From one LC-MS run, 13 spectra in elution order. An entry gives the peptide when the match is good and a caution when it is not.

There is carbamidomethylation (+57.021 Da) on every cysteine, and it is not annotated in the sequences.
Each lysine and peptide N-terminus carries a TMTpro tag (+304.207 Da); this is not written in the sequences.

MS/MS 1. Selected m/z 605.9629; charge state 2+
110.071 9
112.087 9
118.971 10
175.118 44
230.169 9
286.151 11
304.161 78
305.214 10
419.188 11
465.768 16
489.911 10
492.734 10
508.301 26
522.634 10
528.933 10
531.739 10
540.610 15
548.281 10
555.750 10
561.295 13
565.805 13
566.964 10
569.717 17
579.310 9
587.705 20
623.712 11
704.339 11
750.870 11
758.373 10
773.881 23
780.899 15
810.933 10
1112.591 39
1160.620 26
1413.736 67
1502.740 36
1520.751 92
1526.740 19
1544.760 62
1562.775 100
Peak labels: nothing assigned
Candidates: not identified

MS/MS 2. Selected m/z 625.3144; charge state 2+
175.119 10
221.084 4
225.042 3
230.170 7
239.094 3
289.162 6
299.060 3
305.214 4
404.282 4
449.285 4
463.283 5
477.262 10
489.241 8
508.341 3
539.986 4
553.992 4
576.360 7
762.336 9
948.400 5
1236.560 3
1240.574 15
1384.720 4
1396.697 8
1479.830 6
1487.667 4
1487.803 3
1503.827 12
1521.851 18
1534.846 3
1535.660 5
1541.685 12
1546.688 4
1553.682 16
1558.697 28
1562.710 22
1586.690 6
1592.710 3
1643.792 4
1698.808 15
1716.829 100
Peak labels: nothing assigned
Candidates: unidentified

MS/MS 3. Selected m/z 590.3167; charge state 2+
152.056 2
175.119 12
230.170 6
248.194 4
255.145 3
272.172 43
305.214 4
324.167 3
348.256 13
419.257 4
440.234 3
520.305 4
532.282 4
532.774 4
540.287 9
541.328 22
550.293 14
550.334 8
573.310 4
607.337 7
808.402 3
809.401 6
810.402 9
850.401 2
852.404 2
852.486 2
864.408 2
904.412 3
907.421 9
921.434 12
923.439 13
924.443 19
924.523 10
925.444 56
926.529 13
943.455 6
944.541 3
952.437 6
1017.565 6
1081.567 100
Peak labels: nothing assigned
Candidates: no reliable match

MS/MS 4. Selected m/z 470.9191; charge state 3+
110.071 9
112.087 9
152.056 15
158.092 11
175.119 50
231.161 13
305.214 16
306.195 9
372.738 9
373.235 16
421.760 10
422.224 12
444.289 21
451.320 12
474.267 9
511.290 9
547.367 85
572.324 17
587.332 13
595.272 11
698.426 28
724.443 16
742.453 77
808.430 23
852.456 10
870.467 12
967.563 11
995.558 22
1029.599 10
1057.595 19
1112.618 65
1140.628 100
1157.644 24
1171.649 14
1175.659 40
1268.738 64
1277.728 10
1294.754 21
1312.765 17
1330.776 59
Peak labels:
175.119  y1
474.267  y4
231.161  b1²⁺
158.092  y1-NH3
852.456  y8-H3PO4
742.453  b4-H3PO4
112.087  R-NH3 immonium
305.214  tag ion
Candidates:
  RPTT[Phospho]PAEVR, 65%
  RPT[Phospho]TPAEVR, 15%
These differ only in where the modification sits.

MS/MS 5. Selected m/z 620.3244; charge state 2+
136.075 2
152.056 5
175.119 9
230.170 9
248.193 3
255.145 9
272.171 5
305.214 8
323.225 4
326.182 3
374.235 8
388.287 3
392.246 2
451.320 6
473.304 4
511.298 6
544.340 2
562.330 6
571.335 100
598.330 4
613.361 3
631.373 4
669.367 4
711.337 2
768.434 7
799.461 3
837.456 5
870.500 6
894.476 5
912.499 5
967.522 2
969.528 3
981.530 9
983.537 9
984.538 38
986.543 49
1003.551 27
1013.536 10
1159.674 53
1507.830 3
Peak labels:
175.119  y1
272.171  y2
598.330  y6
768.434  y8
255.145  y2-NH3
326.182  y3-NH3
544.340  b3-H3PO4
799.461  b6-H3PO4
870.500  b7-H3PO4
571.335  precursor-H3PO4²⁺
305.214  tag ion
Candidates:
  S[Phospho]AVPASAPR, 45%
  S[Phospho]AVPASPAR, 20%
  S[Phospho]VAPASPAR, 10%
The peaks leave doubt about the order of one residue pair.

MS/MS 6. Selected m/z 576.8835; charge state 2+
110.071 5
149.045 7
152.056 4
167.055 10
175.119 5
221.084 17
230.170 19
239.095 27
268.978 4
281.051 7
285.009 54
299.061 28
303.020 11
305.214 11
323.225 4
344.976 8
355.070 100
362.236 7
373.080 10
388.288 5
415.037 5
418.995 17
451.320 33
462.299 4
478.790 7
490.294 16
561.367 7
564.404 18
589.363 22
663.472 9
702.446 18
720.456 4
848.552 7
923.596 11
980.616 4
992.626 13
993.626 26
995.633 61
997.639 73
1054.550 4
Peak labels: nothing assigned
Candidates: no reliable match

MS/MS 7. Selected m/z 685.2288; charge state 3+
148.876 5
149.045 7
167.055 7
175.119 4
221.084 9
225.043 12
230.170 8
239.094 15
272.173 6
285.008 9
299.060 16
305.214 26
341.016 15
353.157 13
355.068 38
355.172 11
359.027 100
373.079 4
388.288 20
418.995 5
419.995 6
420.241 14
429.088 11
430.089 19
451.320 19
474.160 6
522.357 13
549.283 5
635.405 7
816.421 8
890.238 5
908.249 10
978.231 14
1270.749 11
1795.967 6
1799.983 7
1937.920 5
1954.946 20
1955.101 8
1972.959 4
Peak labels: nothing assigned
Candidates: unknown

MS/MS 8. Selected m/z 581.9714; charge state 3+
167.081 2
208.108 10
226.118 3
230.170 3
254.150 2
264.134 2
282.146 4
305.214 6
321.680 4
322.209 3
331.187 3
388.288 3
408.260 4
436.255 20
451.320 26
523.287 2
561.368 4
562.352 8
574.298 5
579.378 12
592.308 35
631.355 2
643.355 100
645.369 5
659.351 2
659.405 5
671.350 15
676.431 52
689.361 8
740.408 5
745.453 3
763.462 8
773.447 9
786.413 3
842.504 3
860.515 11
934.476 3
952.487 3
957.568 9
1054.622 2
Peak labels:
451.320  y1
579.378  y2
676.431  y3
763.462  y4
860.515  y5
957.568  y6
1054.622  y7
436.255  b1
523.287  b2
561.368  y2-H2O
562.352  y2-NH3
659.405  y3-NH3
745.453  y4-H2O
842.504  y5-H2O
592.308  b3-H3PO4
689.361  b4-H3PO4
786.413  b5-H3PO4
408.260  a1
226.118  int. PQ
264.134  int. PPS-H2O
282.146  int. PPS
305.214  tag ion
Candidates:
  MSS[Phospho]PPPSPQK, 98%
Mods: phosphorylation on S3
Precursor error: +0.0 ppm
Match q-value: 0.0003

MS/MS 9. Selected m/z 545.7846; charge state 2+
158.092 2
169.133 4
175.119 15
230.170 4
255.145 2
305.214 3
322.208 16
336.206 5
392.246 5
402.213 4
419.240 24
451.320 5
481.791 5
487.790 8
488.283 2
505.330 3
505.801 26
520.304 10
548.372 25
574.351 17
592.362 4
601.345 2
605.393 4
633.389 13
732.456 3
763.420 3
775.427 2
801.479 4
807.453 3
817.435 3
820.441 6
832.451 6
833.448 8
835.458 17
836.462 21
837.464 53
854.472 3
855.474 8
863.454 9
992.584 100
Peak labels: nothing assigned
Candidates: unidentified

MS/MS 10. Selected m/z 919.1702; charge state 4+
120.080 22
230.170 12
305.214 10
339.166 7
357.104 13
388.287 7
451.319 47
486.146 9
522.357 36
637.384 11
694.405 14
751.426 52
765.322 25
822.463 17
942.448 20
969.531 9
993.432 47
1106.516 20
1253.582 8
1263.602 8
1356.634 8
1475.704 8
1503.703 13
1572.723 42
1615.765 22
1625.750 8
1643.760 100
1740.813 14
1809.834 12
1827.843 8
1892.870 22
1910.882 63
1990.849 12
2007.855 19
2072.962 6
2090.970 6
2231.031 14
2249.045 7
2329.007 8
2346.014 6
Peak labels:
451.319  y1
522.357  y2
637.384  y3
694.405  y4
751.426  y5
822.463  y6
969.531  y7
942.448  b6
1356.634  b9
1503.703  b10
1572.723  b11-H3PO4
1643.760  b12-H3PO4
1740.813  b13-H3PO4
1827.843  b14-H3PO4
1475.704  a10
120.080  F immonium
305.214  tag ion
Candidates:
  SNSFSDEREFS[Phospho]APST[Phospho]PTGTLEFAGGDAK, 50%
  SNSFSDEREFS[Phospho]APSTPTGT[Phospho]LEFAGGDAK, 10%
  SNSFSDEREFS[Phospho]APSTPT[Phospho]GTLEFAGGDAK, 10%
  SNSFSDEREFSAPS[Phospho]T[Phospho]PTGTLEFAGGDAK, 5%
These differ only in where the modification sits.

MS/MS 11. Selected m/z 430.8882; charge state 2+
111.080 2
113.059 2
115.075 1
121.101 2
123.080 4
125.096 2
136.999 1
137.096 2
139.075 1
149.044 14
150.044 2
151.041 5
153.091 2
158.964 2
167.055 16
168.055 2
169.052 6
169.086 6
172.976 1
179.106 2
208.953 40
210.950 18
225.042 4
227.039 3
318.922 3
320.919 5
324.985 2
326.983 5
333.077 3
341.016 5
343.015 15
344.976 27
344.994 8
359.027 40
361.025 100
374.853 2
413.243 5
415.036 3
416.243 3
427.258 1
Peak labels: nothing assigned
Candidates: unidentified

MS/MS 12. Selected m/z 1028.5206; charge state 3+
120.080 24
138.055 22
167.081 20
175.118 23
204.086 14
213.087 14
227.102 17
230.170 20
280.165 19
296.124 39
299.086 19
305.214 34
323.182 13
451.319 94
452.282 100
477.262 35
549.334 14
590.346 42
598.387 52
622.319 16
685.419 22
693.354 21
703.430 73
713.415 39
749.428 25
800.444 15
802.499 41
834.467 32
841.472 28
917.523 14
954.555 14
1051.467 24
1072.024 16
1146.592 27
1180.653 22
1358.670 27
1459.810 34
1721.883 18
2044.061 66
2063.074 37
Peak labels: nothing assigned
Candidates: no reliable match

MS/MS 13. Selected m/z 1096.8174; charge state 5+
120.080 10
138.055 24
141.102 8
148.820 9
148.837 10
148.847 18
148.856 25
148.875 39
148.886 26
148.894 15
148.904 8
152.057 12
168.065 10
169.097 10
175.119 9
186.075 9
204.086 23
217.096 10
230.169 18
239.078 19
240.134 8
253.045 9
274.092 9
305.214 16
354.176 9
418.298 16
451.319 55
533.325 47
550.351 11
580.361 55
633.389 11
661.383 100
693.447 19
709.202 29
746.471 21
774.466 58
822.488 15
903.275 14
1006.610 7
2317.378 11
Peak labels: nothing assigned
Candidates: no confident match

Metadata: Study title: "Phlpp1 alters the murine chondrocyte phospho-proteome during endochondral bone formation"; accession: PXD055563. The sample was prepared from Mus musculus. Sample conditions: material: chondrocytes; extract: phosphopeptide enriched (Fe-NTA); fraction: 12. Proteolysis: trypsin. Instrument of acquisition: Orbitrap Fusion Lumos.